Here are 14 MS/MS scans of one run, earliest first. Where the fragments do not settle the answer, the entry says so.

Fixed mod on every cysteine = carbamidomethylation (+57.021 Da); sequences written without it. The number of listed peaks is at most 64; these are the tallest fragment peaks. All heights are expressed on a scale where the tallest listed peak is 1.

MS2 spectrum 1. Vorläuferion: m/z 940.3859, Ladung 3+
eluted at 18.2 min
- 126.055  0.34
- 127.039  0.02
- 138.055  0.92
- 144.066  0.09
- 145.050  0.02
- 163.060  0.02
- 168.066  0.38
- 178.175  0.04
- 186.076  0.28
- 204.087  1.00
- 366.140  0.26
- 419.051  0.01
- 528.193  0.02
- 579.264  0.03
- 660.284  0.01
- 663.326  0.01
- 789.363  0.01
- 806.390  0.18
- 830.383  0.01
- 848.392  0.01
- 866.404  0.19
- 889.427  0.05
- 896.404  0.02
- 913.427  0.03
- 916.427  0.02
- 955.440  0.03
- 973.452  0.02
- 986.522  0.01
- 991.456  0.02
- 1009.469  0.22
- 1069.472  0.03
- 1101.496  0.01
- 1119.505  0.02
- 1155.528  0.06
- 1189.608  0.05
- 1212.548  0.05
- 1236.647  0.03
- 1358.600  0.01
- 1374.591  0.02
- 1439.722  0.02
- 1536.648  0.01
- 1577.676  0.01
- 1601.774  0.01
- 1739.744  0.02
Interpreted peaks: 579.264: y5; 660.284: b6; 138.055: HexNAc fragment; 144.066: HexNAc fragment; 168.066: HexNAc-2H2O; 186.076: HexNAc-H2O; 204.087: HexNAc; 366.140: HexHexNAc; 528.193: Hex2HexNAc; 806.390: Y0; 1009.469: Y1; 1155.528: Y1+Fuc; 1212.548: Y2; 1358.600: Y2+Fuc; 1374.591: Y3; 1536.648: Y4
Likeliest peptide: N[Glycan:HexNAc6Hex4Fuc1]ISSEEK
How sure: 0.90
Observed mass: 2818.136 Da

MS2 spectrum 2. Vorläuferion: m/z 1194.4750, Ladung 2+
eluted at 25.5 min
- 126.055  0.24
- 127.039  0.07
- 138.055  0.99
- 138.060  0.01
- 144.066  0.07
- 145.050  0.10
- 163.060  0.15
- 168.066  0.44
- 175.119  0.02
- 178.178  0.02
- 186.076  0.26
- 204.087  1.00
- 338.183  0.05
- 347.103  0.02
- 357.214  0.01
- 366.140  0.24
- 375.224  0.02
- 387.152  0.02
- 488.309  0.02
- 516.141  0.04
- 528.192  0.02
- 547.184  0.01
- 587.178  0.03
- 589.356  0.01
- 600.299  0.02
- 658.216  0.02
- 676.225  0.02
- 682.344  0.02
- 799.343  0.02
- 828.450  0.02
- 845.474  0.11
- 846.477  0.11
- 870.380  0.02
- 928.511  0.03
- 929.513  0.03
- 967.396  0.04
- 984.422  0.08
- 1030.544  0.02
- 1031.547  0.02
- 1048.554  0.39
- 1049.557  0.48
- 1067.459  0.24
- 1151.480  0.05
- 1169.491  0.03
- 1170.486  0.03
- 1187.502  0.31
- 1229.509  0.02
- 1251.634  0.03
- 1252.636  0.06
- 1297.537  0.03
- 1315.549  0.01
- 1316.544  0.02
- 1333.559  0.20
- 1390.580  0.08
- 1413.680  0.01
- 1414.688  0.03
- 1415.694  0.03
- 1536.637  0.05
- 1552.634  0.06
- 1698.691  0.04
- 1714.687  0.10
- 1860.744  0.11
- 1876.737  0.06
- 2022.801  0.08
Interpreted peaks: 175.119: y1; 338.183: y2; 799.343: y6; 870.380: y7; 138.055: HexNAc fragment; 144.066: HexNAc fragment; 168.066: HexNAc-2H2O; 186.076: HexNAc-H2O; 204.087: HexNAc; 366.140: HexHexNAc; 528.192: Hex2HexNAc; 984.422: Y0; 1187.502: Y1; 1333.559: Y1+Fuc; 1390.580: Y2; 1536.637: Y2+Fuc; 1552.634: Y3; 1714.687: Y4; 1876.737: Y5
Likeliest peptide: N[Glycan:HexNAc3Hex4Fuc1]ASNMEYR
How sure: 0.90
Observed mass: 2386.935 Da

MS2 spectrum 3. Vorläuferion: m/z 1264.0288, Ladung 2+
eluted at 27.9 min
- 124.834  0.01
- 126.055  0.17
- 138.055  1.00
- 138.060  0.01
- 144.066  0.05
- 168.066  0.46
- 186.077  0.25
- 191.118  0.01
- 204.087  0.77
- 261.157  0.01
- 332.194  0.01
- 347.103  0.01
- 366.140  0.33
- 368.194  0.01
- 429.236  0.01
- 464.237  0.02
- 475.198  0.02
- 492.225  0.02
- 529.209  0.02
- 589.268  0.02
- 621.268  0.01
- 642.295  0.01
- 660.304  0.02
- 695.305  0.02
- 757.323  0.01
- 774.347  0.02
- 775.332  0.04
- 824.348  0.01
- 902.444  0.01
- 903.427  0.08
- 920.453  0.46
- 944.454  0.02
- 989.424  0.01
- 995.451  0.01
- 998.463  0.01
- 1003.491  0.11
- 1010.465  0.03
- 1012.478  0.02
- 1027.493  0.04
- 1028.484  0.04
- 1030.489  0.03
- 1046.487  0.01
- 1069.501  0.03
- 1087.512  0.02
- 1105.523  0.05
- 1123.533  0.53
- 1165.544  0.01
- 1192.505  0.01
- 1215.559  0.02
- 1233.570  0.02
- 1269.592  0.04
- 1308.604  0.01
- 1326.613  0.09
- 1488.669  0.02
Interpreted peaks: 261.157: y2; 332.194: y3; 492.225: y4; 621.268: y5; 429.236: b4; 589.268: b5; 660.304: b6; 774.347: b7; 475.198: y4-NH3; 642.295: b6-H2O; 757.323: b7-NH3; 138.055: HexNAc fragment; 144.066: HexNAc fragment; 168.066: HexNAc-2H2O; 186.077: HexNAc-H2O; 204.087: HexNAc; 366.140: HexHexNAc; 920.453: Y0; 1123.533: Y1; 1269.592: Y1+Fuc; 1326.613: Y2; 1488.669: Y3
Likeliest peptide: LSVECAN[Glycan:HexNAc4Hex4Fuc1]K
How sure: 0.90
Observed mass: 2526.043 Da

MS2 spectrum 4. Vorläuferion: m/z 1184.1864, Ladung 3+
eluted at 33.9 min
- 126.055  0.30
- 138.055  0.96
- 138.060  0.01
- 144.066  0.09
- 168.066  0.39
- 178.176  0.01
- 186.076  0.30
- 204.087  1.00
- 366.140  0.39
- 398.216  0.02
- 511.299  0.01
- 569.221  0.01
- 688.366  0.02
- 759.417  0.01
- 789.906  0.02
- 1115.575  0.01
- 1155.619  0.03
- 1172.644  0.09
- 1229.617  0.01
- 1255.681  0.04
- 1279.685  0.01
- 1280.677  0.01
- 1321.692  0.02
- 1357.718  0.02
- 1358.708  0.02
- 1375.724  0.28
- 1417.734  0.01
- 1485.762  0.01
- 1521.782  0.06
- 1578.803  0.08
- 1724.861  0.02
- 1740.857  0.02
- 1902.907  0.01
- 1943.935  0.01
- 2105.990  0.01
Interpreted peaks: 398.216: y3; 511.299: y4; 759.417: y6; 138.055: HexNAc fragment; 144.066: HexNAc fragment; 168.066: HexNAc-2H2O; 186.076: HexNAc-H2O; 204.087: HexNAc; 366.140: HexHexNAc; 688.366: Y1²⁺; 789.906: Y2²⁺; 1172.644: Y0; 1375.724: Y1; 1521.782: Y1+Fuc; 1578.803: Y2; 1724.861: Y2+Fuc; 1740.857: Y3; 1902.907: Y4
Likeliest peptide: LVN[Glycan:HexNAc7Hex5Fuc1]STFLHNK
How sure: 0.90
Observed mass: 3549.537 Da

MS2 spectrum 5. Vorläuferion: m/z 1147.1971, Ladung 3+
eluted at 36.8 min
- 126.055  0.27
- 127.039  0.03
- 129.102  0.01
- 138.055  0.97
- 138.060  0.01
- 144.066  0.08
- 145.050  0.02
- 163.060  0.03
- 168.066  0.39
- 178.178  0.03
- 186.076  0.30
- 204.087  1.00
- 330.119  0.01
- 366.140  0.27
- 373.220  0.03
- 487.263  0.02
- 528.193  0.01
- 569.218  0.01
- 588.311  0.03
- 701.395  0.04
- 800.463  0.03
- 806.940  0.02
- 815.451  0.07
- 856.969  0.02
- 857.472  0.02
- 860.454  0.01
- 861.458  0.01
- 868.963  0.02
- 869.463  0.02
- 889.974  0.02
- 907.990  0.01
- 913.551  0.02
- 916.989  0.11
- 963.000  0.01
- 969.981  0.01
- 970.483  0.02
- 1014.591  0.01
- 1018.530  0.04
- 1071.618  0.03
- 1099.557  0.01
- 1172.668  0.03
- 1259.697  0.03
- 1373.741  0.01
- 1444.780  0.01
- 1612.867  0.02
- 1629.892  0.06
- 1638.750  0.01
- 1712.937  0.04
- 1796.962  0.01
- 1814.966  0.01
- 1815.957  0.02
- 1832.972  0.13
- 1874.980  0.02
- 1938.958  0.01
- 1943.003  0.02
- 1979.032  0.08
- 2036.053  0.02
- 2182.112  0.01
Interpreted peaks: 373.220: y3; 487.263: y4; 588.311: y5; 701.395: y6; 800.463: y7; 913.551: y8; 1014.591: y9; 1071.618: y10; 1172.668: y11; 1259.697: y12; 1373.741: y13; 1444.780: y14; 138.055: HexNAc fragment; 144.066: HexNAc fragment; 168.066: HexNAc-2H2O; 186.076: HexNAc-H2O; 204.087: HexNAc; 366.140: HexHexNAc; 528.193: Hex2HexNAc; 815.451: Y0²⁺; 916.989: Y1²⁺; 1018.530: Y2²⁺; 1099.557: Y3²⁺; 1629.892: Y0; 1832.972: Y1; 1979.032: Y1+Fuc; 2036.053: Y2; 2182.112: Y2+Fuc
Likeliest peptide: GKAN[Glycan:HexNAc5Hex4Fuc1]STGTLVITNPTR
How sure: 0.90
Observed mass: 3438.569 Da

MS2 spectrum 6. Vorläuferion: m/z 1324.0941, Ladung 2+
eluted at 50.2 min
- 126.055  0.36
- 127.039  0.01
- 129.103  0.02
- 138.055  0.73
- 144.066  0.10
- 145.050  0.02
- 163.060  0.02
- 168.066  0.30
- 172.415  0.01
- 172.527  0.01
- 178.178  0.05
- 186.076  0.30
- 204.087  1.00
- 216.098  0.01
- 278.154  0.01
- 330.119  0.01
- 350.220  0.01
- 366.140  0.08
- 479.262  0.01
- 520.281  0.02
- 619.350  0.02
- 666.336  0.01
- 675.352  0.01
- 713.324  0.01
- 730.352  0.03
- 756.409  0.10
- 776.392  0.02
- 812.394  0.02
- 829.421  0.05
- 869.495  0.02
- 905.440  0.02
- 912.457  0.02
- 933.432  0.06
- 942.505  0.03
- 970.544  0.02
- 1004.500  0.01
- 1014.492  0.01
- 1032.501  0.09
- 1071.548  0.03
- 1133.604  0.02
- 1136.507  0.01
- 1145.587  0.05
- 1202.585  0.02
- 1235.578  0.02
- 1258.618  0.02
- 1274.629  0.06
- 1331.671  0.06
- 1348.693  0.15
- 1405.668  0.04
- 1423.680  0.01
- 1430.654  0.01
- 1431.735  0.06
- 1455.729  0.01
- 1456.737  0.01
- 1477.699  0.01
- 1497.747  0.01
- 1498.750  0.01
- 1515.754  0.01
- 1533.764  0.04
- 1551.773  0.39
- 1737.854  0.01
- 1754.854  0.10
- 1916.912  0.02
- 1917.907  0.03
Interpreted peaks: 278.154: y2; 520.281: y4; 619.350: y5; 756.409: y6; 869.495: y7; 970.544: y8; 1133.604: y9; 216.098: b2; 730.352: b6; 829.421: b7; 942.505: b8; 1071.548: b9; 1202.585: b10; 129.103: y1-H2O; 713.324: b6-NH3; 812.394: b7-NH3; 138.055: HexNAc fragment; 144.066: HexNAc fragment; 168.066: HexNAc-2H2O; 186.076: HexNAc-H2O; 204.087: HexNAc; 366.140: HexHexNAc; 776.392: Y1²⁺; 1348.693: Y0; 1551.773: Y1; 1754.854: Y2; 1916.912: Y3; 350.220: internal LHV; 479.262: internal HVIE; 1917.907: Y3 13C
Likeliest peptide: TN[Glycan:HexNAc4Hex3]YTLHVIEMK
How sure: 0.90
Observed mass: 2646.174 Da

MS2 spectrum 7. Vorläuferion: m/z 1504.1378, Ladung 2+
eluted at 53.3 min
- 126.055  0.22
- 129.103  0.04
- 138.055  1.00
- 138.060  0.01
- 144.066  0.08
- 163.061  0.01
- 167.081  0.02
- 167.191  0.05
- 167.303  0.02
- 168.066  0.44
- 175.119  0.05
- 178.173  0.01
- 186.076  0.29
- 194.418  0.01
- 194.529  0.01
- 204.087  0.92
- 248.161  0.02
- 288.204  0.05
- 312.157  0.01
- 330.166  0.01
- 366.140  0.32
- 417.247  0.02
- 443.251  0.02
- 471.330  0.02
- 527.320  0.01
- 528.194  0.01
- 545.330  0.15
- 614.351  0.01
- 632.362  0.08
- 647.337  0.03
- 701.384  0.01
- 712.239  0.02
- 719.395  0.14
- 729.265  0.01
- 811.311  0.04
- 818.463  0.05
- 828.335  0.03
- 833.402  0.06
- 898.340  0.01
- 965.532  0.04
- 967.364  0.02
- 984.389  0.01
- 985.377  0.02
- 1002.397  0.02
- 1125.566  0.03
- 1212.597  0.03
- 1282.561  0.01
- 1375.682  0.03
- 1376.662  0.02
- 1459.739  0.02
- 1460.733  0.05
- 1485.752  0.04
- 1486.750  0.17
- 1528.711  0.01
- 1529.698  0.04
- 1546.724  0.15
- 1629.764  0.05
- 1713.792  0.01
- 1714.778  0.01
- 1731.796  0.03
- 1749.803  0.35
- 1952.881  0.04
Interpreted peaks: 248.161: y2; 545.330: y5; 632.362: y6; 719.395: y7; 818.463: y8; 965.532: y9; 1125.566: y10; 1212.597: y11; 729.265: b6; 828.335: b7; 1002.397: b9; 129.103: y1-H2O; 527.320: y5-H2O; 614.351: y6-H2O; 701.384: y7-H2O; 712.239: b6-NH3; 811.311: b7-NH3; 898.340: b8-NH3; 984.389: b9-H2O; 985.377: b9-NH3; 138.055: HexNAc fragment; 144.066: HexNAc fragment; 168.066: HexNAc-2H2O; 186.076: HexNAc-H2O; 204.087: HexNAc; 366.140: HexHexNAc; 528.194: Hex2HexNAc; 1546.724: Y0; 1749.803: Y1; 1952.881: Y2
Likeliest peptide: GN[Glycan:HexNAc4Hex4]YSCFVSSPSITK
How sure: 0.90
Observed mass: 3006.261 Da

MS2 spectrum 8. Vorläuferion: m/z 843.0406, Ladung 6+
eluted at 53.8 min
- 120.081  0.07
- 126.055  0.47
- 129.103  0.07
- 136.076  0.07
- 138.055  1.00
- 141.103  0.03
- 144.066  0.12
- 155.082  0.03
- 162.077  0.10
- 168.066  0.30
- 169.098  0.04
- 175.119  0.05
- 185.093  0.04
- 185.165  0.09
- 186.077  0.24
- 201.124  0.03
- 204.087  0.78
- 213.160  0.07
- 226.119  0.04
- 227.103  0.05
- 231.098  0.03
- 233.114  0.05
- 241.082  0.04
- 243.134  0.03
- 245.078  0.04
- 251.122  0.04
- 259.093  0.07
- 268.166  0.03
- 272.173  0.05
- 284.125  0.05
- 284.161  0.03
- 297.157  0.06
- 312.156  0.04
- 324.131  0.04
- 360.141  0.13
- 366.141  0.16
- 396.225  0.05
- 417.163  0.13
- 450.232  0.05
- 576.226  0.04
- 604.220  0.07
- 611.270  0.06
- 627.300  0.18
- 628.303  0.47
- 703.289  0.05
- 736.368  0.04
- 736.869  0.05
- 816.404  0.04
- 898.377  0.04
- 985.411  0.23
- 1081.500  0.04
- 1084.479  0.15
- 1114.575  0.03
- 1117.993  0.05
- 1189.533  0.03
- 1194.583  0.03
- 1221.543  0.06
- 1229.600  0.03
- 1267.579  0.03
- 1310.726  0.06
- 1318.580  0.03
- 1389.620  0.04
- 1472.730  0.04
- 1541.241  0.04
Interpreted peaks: no assignments
Likeliest peptide: none found
Observed mass: 5052.200 Da

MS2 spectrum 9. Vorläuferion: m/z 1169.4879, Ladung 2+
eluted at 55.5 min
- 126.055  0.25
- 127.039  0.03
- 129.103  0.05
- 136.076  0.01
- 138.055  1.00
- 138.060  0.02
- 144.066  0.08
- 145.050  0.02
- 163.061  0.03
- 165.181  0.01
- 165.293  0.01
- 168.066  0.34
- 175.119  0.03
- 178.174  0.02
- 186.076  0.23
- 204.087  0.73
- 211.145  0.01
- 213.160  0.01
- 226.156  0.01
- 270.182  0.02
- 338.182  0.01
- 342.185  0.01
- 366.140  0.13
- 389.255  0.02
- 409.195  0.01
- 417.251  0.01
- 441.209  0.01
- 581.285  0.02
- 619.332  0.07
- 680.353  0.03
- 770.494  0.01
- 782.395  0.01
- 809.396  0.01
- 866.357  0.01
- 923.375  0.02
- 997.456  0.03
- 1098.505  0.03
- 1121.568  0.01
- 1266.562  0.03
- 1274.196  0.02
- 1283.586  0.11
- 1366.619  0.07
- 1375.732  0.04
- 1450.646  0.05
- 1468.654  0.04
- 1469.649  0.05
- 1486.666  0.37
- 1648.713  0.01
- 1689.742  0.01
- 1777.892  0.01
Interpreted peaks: 175.119: y1; 338.182: y2; 581.285: y4; 680.353: y5; 809.396: y6; 997.456: y8; 1098.505: y9; 138.055: HexNAc fragment; 144.066: HexNAc fragment; 168.066: HexNAc-2H2O; 186.076: HexNAc-H2O; 204.087: HexNAc; 366.140: HexHexNAc; 1283.586: Y0; 1486.666: Y1; 1689.742: Y2; 136.076: immonium Y
Likeliest peptide: N[Glycan:HexNAc2Hex4]ATGMEVGWYR
How sure: 0.90
Observed mass: 2336.961 Da

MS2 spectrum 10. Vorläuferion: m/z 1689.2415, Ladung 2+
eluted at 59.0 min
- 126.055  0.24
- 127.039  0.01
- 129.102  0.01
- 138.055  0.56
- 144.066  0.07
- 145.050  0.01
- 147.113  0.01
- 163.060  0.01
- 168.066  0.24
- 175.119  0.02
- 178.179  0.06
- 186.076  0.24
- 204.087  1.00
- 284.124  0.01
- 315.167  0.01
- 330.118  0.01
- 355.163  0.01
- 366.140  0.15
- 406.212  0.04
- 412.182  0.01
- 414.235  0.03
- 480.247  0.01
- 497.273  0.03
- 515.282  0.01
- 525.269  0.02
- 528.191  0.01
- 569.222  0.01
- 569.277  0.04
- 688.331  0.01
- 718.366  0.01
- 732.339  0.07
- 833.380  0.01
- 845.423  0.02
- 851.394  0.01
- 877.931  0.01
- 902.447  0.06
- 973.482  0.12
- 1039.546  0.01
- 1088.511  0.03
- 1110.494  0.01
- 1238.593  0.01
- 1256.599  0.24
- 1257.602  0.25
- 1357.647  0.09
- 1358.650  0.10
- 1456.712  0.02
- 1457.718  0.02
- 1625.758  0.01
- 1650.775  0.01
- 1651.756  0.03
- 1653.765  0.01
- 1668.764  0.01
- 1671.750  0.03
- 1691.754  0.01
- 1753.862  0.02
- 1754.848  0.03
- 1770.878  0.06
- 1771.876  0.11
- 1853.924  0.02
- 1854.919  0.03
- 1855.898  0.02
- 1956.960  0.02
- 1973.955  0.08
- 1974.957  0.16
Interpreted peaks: 147.113: y1; 406.212: y3; 569.277: y4; 732.339: y5; 845.423: y6; 902.447: y7; 973.482: y8; 1088.511: y9; 1256.599: y11; 1357.647: y12; 1456.712: y13; 315.167: b3; 414.235: b4; 515.282: b5; 1039.546: b11; 129.102: y1-H2O; 1238.593: y11-H2O; 497.273: b5-H2O; 138.055: HexNAc fragment; 144.066: HexNAc fragment; 168.066: HexNAc-2H2O; 186.076: HexNAc-H2O; 204.087: HexNAc; 366.140: HexHexNAc; 528.191: Hex2HexNAc; 1770.878: Y0; 1973.955: Y1; 284.124: internal PAD; 355.163: internal PADA; 412.182: internal PADAG; 525.269: internal PADAGI; 1257.602: y11 13C; 1358.650: y12 13C; 1457.718: y13 13C; 1771.876: Y0 13C; 1974.957: Y1 13C
Likeliest peptide: ISNVTPADAGIYYCVK with an N-glycan of about 1607 Da, composition not settled
How sure: 0.90
Observed mass: 3376.468 Da

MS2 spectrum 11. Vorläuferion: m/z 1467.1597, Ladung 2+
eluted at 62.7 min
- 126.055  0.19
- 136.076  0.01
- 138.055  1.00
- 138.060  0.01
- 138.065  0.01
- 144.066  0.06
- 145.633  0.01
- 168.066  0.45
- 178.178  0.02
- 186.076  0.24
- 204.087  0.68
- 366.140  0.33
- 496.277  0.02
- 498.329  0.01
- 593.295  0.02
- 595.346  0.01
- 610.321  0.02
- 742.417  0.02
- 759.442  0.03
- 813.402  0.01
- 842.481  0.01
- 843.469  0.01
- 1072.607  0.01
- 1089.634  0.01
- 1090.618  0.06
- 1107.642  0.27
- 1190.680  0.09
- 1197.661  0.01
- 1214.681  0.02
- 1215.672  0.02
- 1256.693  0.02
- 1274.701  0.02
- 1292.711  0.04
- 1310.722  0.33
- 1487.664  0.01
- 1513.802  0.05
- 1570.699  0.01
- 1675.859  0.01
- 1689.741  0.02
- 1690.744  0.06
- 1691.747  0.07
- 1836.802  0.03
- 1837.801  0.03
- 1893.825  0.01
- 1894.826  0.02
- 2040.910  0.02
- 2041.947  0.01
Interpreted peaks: 496.277: y4; 610.321: y5; 498.329: b5; 759.442: b7; 593.295: y5-NH3; 595.346: b6-NH3; 742.417: b7-NH3; 842.481: b8-H2O; 843.469: b8-NH3; 138.055: HexNAc fragment; 144.066: HexNAc fragment; 168.066: HexNAc-2H2O; 186.076: HexNAc-H2O; 204.087: HexNAc; 366.140: HexHexNAc; 1107.642: Y0; 1310.722: Y1; 1513.802: Y2; 1675.859: Y3
Likeliest peptide: VLTLAN[Glycan:HexNAc5Hex5]FTTK
How sure: 0.90
Observed mass: 2932.305 Da

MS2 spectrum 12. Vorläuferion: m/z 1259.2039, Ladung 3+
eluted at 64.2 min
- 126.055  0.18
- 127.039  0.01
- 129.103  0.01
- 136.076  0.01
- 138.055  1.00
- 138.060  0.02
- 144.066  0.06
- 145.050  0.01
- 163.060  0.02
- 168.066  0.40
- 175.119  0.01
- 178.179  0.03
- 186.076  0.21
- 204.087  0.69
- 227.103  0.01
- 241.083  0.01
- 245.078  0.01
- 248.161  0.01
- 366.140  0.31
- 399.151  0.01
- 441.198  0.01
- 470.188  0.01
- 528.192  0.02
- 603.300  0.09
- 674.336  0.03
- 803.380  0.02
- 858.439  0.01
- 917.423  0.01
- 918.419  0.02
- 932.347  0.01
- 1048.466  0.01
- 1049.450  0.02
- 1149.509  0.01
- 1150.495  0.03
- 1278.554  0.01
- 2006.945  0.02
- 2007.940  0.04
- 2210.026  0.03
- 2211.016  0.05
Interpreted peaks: 248.161: y2; 603.300: y5; 674.336: y6; 803.380: y7; 917.423: y8; 1048.466: y9; 1149.509: y10; 1278.554: y11; 858.439: b8; 129.103: y1-H2O; 138.055: HexNAc fragment; 144.066: HexNAc fragment; 168.066: HexNAc-2H2O; 186.076: HexNAc-H2O; 204.087: HexNAc; 366.140: HexHexNAc; 528.192: Hex2HexNAc; 2006.945: Y0; 2210.026: Y1; 227.103: internal PE; 2007.940: Y0 13C; 2211.016: Y1 13C
Likeliest peptide: AVISMLNETMNEAPEETK plus an N-glycan near 1769 Da; its composition is open
How sure: 0.90
Observed mass: 3774.590 Da

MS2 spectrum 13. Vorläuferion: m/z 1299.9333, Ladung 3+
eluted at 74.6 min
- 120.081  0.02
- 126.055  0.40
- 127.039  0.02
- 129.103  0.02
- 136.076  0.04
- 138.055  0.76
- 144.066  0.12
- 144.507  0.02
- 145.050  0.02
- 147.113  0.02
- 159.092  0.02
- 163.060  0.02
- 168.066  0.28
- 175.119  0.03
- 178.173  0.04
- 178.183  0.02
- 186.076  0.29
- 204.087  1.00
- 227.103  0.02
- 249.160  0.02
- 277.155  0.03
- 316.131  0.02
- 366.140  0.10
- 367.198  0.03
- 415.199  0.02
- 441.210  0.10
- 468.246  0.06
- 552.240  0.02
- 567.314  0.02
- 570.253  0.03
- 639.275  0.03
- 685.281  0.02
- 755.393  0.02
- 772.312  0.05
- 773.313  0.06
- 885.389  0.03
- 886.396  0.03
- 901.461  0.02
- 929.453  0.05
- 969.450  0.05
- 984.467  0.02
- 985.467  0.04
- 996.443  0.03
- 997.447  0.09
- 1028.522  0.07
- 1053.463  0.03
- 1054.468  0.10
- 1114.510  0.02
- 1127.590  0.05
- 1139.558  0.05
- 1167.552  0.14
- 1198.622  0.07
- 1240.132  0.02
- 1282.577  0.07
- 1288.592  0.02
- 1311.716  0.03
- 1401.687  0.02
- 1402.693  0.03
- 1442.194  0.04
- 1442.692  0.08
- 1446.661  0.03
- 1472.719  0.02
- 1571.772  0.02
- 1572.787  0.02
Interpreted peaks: no assignments
Likeliest peptide: not identified
Observed mass: 3896.778 Da

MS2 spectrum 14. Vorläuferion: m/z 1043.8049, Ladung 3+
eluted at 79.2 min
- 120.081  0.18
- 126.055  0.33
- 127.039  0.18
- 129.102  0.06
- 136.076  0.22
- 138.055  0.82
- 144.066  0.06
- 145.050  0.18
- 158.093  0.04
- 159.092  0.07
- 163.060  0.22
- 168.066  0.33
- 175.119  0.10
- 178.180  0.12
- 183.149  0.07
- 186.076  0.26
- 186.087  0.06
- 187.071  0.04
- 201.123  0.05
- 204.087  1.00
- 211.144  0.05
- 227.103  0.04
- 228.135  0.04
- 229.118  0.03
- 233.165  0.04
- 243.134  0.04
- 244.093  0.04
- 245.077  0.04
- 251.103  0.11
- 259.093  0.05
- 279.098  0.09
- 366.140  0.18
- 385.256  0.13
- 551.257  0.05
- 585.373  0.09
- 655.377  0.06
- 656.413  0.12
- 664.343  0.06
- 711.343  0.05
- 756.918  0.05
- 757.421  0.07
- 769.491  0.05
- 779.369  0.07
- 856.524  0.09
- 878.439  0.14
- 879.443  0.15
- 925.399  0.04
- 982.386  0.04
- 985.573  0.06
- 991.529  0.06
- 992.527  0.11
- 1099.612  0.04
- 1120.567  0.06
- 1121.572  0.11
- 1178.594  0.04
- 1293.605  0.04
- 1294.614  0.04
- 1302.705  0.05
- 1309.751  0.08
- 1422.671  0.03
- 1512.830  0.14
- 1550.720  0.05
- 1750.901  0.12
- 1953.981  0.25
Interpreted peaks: 175.119: y1; 385.256: y3; 585.373: y5; 656.413: y6; 769.491: y7; 856.524: y8; 985.573: y9; 1099.612: y10; 1309.751: y12; 655.377: y12²⁺; 279.098: b2; 158.093: y1-NH3; 251.103: a2; 138.055: HexNAc fragment; 144.066: HexNAc fragment; 168.066: HexNAc-2H2O; 186.076: HexNAc-H2O; 204.087: HexNAc; 366.140: HexHexNAc; 1750.901: Y0; 1953.981: Y1; 183.149: internal PI-CO; 201.123: internal SL; 211.144: internal PI; 228.135: internal IN; 244.093: internal NE; 136.076: immonium Y
Likeliest peptide: DYYPINESLASLPLR with an N-glycan of about 1378 Da, composition not settled
How sure: 0.90
Observed mass: 3128.393 Da

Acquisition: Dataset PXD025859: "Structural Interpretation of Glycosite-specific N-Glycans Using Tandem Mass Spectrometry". The sample: organism: Mus musculus; material: brain; treatment: sialidase. The proteins had been digested by trypsin. MS instrument: Orbitrap Fusion Lumos | fragmentation: HCD.